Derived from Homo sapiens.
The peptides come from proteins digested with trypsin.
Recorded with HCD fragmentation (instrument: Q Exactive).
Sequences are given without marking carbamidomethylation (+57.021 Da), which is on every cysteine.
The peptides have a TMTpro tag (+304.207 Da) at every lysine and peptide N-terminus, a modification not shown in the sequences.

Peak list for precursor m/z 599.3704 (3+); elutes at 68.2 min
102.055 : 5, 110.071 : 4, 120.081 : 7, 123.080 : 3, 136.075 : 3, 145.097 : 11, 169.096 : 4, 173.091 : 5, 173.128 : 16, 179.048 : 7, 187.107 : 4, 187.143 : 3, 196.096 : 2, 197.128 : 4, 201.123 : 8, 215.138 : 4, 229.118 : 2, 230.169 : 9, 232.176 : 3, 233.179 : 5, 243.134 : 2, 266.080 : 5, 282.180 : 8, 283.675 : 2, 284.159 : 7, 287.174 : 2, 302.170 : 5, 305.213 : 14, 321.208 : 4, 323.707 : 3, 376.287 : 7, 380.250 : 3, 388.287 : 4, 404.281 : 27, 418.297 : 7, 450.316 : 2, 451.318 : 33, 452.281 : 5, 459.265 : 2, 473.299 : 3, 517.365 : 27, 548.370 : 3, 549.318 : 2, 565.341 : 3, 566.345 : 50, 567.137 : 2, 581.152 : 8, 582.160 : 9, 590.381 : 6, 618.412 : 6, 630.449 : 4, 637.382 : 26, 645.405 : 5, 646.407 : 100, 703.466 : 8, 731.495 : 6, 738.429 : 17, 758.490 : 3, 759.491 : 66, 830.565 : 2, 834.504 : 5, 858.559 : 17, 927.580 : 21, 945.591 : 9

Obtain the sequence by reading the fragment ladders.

Precursor: m/z 599.3704; charge: 3+; neutral mass: 1795.089 Da.

y ladder as read from the C-terminus, with water plus a proton (19.018) as the base:
y1 451.318: +432.300 = K(+304.21)
y2 566.345: +115.027 = a gap consistent with D
y3 637.382: +71.037 = A
y4 738.429: +101.047 = T
Going from the last y ion to the whole peptide (MH+): 1057.67 = a gap (residues unknown)

b series, read from the N-terminus, beginning at a proton (1.007):
b1 404.281: +403.274 = V with the terminal +304.21
b2 517.365: +113.084 = L/I
b3 646.407: +129.042 = E
b4 759.491: +113.084 = L/I
b5 858.559: +99.068 = V
b6 945.591: +87.032 = S

Across the two ladders, b 945.591 to the complement of y 738.429: 113.08 = L/I

Putting the steps together: VLELVSLTA{115.027}K. This is not a full sequence. Mass does not tell L from I, so L stands for either.

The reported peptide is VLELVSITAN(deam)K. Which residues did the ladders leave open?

115.027 Da is N(deam), whose residues add up to 115.027.
Whole peptide: calculated 1795.095 Da, measured 1795.089.

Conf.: near certain
Annotation: imm(E) 102.055, int TA-CO 145.097, int VS-H2O 169.096, int TA 173.091, int SI-CO 173.128, int VS 187.107, int IT-CO 187.143, int IT-H2O 197.128, int SI 201.123, int IT 215.138, int LE 243.134, y2++ 283.675, int SIT-H2O 284.159, int SIT 302.170, cleaved tag 305.213, a1 376.287, b1 404.281, y1 451.318, b2 517.365, y2-NH3 549.318, y2 566.345, a3 618.412, y3 637.382, b3 646.407, a4 731.495, y4 738.429, b4 759.491, a5 830.565, b5 858.559, b6-H2O 927.580, b6 945.591